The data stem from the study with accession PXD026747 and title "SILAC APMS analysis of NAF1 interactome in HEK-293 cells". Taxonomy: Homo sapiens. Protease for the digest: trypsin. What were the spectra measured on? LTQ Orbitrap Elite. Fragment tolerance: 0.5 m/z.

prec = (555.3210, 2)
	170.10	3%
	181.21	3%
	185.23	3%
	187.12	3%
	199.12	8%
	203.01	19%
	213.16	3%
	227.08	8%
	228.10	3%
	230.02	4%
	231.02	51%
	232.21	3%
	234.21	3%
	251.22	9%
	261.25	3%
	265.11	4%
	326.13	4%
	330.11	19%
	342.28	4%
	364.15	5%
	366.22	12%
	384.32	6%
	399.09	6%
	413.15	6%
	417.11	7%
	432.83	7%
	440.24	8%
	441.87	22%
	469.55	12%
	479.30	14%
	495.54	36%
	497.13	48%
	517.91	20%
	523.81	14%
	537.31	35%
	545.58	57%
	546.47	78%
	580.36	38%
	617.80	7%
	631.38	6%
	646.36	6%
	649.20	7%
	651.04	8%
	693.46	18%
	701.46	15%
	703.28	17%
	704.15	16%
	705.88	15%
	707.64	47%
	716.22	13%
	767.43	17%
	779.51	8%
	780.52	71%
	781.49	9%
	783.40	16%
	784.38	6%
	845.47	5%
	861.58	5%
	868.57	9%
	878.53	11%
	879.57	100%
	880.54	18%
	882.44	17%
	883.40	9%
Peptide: TEVSLTLTNK[+4.0251], almost certain, 99%
Modifications: a SILAC label on K10; Chemical formula: C47H80[2H]4N12O18; Error: -0.3 ppm; Cleavages seen: 7 of 9; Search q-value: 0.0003; From protein: Ras GTPase-activating-like protein IQGAP1 (IQGAP1, P46940); Protein positions: 1359-1368; Species: Homo sapiens; Neutral mass: 1108.627 Da
Peak identities: 203.01 is a2 | 213.16 is b2-H2O | 231.02 is b2 | 265.11 is y2 | 330.11 is b3 | 366.22 is y3 | 399.09 is b4-H2O | 417.11 is b4 | 440.24 is y8^2+ | 479.30 is y4 | 546.47 is p-H2O^2+ | 580.36 is y5 | 631.38 is b6 | 693.46 is y6 | 780.52 is y7 | 781.49 is y7 isotope | 845.47 is b8 | 861.58 is y8-H2O | 879.57 is y8 | 880.54 is y8 isotope